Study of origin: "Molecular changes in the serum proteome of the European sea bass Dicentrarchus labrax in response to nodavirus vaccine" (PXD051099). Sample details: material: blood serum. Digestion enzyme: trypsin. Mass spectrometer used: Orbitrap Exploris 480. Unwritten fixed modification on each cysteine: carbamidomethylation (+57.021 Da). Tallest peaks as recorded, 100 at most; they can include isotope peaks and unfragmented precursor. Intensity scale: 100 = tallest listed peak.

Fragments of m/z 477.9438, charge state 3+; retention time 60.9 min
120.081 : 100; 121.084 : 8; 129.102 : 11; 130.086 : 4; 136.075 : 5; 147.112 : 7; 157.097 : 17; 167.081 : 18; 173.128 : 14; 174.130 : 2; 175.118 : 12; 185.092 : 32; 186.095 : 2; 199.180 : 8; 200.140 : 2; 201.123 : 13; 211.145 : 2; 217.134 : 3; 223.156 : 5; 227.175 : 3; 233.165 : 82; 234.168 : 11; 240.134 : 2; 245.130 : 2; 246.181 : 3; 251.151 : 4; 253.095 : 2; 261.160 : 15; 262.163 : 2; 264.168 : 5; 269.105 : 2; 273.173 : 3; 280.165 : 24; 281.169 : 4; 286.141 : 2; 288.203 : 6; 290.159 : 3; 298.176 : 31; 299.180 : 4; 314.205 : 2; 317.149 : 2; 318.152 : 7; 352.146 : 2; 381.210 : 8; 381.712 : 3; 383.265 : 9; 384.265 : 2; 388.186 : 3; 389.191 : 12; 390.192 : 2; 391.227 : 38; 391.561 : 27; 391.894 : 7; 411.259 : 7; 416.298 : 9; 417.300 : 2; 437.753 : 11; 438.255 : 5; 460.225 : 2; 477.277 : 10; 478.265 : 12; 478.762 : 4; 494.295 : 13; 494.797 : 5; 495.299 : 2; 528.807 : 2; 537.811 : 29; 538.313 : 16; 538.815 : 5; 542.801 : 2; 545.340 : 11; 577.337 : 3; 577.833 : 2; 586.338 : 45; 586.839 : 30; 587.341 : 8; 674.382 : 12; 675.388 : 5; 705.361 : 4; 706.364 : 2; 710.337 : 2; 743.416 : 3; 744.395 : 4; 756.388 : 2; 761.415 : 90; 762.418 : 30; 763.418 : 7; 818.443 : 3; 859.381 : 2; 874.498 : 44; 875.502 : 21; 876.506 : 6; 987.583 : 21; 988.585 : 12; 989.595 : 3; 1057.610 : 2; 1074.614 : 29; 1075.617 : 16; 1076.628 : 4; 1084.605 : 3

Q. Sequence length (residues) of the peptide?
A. It contains 12 residues.

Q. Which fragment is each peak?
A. immonium F = 120.081; immonium F isotope = 121.084; PS-CO internal = 157.097; PS-H2O internal = 167.081; SL-CO internal = 173.128; SL-CO internal isotope = 174.130; y(1) = 175.118; PS internal = 185.092; PS internal isotope = 186.095; LI-CO internal = 199.180; y(3)-NH3^2 = 200.140; SL internal = 201.123; FP-CO internal = 217.134; LI internal = 227.175; a(2) = 233.165; a(2) isotope = 234.168; FP internal = 245.130; b(2) = 261.160; b(2) isotope = 262.163; y(4)-H2O^2 = 264.168; y(4)^2 = 273.173; PSL-H2O internal = 280.165; PSL-H2O internal isotope = 281.169; y(2) = 288.203; PSL internal = 298.176; PSL internal isotope = 299.180; SLI internal = 314.205; y(6)^2 = 381.210; y(6)^2 isotope = 381.712; y(10)^3 = 391.227; y(10)^3 isotope = 391.561; y(10)^3 2nd isotope = 391.894; PSLI internal = 411.259; y(3) = 416.298; y(3) isotope = 417.300; y(7)^2 = 437.753; y(7)^2 isotope = 438.255; y(8)^2 = 494.295; y(8)^2 isotope = 494.797; y(8)^2 2nd isotope = 495.299; y(9)-H2O^2 = 528.807; y(9)^2 = 537.811; y(9)^2 isotope = 538.313; y(9)^2 2nd isotope = 538.815; y(4) = 545.340; y(10)-H2O^2 = 577.337; y(10)-H2O^2 isotope = 577.833; y(10)^2 = 586.338; y(10)^2 isotope = 586.839; y(10)^2 2nd isotope = 587.341; y(5) = 674.382; y(5) isotope = 675.388; y(6)-NH3 = 744.395; y(6) = 761.415; y(6) isotope = 762.418; y(6) 2nd isotope = 763.418; y(7) = 874.498; y(7) isotope = 875.502; y(7) 2nd isotope = 876.506; y(8) = 987.583; y(8) isotope = 988.585; y(8) 2nd isotope = 989.595; y(9) = 1074.614; y(9) isotope = 1075.617; y(9) 2nd isotope = 1076.628

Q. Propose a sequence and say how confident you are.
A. LFPSLISEEKLR
Probability correct: 99%